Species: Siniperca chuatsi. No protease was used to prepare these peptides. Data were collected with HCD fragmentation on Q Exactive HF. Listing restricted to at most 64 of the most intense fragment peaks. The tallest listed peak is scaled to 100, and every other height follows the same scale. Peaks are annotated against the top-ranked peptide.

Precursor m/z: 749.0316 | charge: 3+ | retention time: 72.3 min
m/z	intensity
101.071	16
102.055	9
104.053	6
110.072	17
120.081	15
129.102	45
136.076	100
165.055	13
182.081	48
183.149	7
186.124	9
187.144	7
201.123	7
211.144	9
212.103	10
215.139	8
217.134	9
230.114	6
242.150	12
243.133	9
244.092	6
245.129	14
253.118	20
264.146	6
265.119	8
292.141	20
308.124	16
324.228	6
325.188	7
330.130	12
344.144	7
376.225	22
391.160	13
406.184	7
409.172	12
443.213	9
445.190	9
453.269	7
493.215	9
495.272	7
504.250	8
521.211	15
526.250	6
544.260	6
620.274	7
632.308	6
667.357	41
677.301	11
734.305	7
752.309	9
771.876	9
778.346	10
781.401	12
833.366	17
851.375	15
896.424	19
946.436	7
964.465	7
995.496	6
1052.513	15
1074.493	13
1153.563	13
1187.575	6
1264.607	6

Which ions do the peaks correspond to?
y3 +PFI at 376.23, y6 +PGH at 667.36, y7 +N at 781.40, y8 +D at 896.42, y9 +V at 995.50, y10 +G at 1052.51, y11 +T at 1153.56, b3 +SGY at 308.12, b4 +T at 409.17, b7 +LDD at 752.31, b8 +V at 851.38, b9 +I at 964.47, y4-H2O at 495.27, y12-NH3 at 1264.61, y12-H2O 2+ at 632.31, b4-H2O at 391.16, b5-H2O at 504.25, b7-H2O at 734.31, b8-H2O at 833.37, int. TL-CO at 187.14, int. NP at 212.10, int. TL at 215.14, int. PF-CO at 217.13, int. QT at 230.11, int. IQ at 242.15, int. PF at 245.13, int. YT at 265.12, int. PGH at 292.14, int. DDV at 330.13, int. LDD at 344.14, int. NPGH at 406.18, int. LDDV at 443.21, int. TLDD at 445.19, imm. Q at 101.07, imm. H at 110.07, imm. F at 120.08, imm. Y at 136.08

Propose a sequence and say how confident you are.
SGYTLDDVIQTGVDNPGHPFI - 99%

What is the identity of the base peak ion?
Peak at m/z 136.076, assigned imm. Y: the immonium ion of tyrosine.

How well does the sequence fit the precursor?
The computed m/z is 749.0306; the error is therefore +1.4 ppm.

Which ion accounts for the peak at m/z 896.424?
The peak at m/z 896.424 is assigned to y8, which represents the last 8 residues (DNPGHPFI), charge 1+.

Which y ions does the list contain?
y3, y6, y7, y8, y9, y10 and y11.